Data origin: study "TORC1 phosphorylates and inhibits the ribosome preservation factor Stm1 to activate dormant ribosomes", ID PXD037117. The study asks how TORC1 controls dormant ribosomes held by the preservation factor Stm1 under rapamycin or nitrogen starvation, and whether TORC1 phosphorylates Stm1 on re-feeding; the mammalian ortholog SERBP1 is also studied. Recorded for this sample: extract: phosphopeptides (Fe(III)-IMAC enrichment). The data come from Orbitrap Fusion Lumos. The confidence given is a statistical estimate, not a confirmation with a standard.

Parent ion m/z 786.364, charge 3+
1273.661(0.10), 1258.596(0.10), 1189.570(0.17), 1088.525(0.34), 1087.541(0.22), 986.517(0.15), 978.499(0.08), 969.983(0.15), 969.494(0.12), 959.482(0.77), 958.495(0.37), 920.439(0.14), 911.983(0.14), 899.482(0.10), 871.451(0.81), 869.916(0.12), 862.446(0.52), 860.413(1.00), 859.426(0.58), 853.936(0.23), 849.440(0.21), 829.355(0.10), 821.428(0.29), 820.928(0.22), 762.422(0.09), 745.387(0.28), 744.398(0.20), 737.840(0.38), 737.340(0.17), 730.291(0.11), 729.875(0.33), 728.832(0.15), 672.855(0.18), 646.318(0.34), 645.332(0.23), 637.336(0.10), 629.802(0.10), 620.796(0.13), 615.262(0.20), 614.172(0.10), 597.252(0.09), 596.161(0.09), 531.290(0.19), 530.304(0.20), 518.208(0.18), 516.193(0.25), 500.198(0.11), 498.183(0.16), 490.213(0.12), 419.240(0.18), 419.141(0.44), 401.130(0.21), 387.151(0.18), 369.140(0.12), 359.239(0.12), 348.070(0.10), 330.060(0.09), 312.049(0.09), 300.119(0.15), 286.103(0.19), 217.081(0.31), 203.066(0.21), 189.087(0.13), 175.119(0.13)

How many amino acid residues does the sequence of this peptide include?
Peptide length = 21 residues.

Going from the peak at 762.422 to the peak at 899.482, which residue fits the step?
The two peaks differ by 137.060; this matches histidine (H), residue mass 137.059.

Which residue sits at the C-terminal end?
Arginine [R].

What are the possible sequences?
SDTDVTS[Phospho]LNASTVSHQSKPFR, almost certain, 98%

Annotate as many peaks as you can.
175.12  y1
203.07  b2
286.10  b3-18
401.13  b4-18
419.14  b4
419.24  y3
490.21  a5
500.20  b5-18
518.21  b5
530.30  y4-17
637.34  y11^2
672.86  y12^2
729.88  y13^2
762.42  y6
820.93  y15-98^2
821.43  y15-98^2 M+1
869.92  y15^2
871.45  y16-98^2
899.48  y7
920.44  y16^2
969.49  y8-17
978.50  y18-98^2
986.52  y8
1273.66  y11

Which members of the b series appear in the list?
b2, b4 and b5.

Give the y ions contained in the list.
y1, y3, y6, y7, y8, y11, y12, y13, y15 and y16.

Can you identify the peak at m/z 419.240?
The peak at m/z 419.240 comes from y3, that is, the last 3 residues (PFR), charge 1+.